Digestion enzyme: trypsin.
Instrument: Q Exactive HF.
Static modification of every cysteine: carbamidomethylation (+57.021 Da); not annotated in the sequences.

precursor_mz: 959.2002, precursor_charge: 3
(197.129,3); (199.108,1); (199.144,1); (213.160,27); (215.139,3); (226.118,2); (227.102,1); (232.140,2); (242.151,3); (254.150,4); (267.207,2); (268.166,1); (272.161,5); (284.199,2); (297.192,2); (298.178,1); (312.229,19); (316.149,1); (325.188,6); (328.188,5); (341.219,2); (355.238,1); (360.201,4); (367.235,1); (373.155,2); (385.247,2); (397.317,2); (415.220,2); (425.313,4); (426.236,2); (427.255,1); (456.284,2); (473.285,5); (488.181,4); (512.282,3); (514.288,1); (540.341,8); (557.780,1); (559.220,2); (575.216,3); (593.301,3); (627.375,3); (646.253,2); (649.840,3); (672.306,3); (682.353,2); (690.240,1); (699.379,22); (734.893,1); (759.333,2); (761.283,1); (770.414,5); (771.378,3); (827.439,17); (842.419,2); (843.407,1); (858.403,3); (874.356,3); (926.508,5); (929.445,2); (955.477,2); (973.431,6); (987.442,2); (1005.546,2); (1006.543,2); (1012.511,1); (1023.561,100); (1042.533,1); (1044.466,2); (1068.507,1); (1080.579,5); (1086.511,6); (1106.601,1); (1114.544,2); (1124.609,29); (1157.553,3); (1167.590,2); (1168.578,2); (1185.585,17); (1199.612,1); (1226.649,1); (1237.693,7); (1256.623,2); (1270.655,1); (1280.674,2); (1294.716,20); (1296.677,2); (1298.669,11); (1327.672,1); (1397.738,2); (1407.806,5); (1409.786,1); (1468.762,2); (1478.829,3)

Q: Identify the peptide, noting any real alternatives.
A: IVVLDSPQM[+15.9949]DALVALGITPVGAPEIGAGR
Assignment confidence: 0.90
Competing matches: none in contention

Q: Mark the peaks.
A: 1023.561 y11; 1124.609 y12; 213.160 b2; 699.379 y7; 1294.716 y14; 312.229 b3; 827.439 y9; 1185.585 b11; 1298.669 b12; 540.341 b5; 1237.693 y13; 325.188 PVGA internal; 926.508 y10; 1407.806 y15; 770.414 y8; 328.188 VLD internal; 272.161 GIT internal; 473.285 y5; 425.313 b4; 360.201 y4; 254.150 PVG internal; 488.181 PQM[+15.9949]D internal; 197.129 PV internal; 672.306 PQM[+15.9949]DAL internal; 1478.829 y16; 627.375 b6; 242.151 ALG internal; 215.139 IT internal; 512.282 y11++; 559.220 PQM[+15.9949]DA internal; 1006.543 y11-NH3; 284.199 ALV internal; 1114.544 b10; 385.247 LGIT internal; 232.140 y2; 1005.546 y11-H2O; 1468.762 b14; 1397.738 b13; 397.317 a4; 373.155 PQM[+15.9949] internal; 682.353 y7-NH3; 226.118 PQ internal; 415.220 VLDS internal; 341.219 VALG internal; 427.255 VVLD internal; 199.108 TP internal; 298.178 TPV internal; 199.144 VV internal; 227.102 PE internal; 316.149 LDS internal; 1106.601 y12-H2O

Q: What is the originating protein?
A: Iron-siderophore ABC transporter substrate-binding protein (NMQ05_01305, A0ACD4B731, Microbacterium maritypicum), residues 65 to 93; number of other genes with the same peptide: 2.